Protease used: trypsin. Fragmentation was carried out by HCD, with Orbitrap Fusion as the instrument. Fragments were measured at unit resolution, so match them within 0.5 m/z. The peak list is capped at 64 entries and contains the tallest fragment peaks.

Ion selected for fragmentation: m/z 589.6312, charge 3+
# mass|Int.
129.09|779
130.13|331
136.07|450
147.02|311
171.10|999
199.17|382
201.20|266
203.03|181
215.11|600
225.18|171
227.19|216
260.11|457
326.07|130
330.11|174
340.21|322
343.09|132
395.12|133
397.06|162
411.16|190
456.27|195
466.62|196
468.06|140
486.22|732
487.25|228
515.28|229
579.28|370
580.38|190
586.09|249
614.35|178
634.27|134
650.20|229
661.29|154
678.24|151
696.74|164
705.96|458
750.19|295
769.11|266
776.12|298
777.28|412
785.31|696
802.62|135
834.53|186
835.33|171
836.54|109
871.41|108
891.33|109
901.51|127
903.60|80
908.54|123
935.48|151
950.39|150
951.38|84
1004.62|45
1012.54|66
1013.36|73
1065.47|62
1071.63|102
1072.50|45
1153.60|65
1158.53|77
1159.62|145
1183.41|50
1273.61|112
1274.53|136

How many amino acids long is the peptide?
15 amino acid residues.

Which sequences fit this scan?
- VVASHDSYMYKPELK (almost certain)

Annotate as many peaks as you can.
147.02  y1
260.11  y2
486.22  y4
614.35  y5
777.28  y6
908.54  y7
1158.53  y9
1273.61  y10
705.96  y11 2+
785.31  y13 2+
834.53  y14 2+
199.17  b2
1153.60  b10
129.09  y1-H2O
696.74  y11-H2O 2+
678.24  b7-H2O
171.10  a2
136.07  Imm-Y
487.25  y4 13C

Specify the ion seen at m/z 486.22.
The ion at m/z 486.22 is y4, corresponding to the last 4 residues (PELK), charge 1+.

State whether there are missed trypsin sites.
Missed sites: 0.

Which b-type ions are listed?
b2 and b10.